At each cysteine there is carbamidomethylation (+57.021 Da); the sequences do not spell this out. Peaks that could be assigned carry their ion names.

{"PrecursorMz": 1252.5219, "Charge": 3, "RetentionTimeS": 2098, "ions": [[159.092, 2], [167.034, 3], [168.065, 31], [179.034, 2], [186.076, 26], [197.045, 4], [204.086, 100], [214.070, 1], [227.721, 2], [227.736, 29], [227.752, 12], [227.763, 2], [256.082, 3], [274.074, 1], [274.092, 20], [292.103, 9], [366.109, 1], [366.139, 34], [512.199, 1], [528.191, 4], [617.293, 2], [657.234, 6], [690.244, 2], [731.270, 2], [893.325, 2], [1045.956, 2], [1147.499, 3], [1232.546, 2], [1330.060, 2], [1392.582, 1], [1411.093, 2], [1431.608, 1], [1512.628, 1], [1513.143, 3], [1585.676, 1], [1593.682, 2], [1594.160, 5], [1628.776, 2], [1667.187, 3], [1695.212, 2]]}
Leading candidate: unidentified

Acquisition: Digestion enzyme: trypsin. Fragmented using HCD.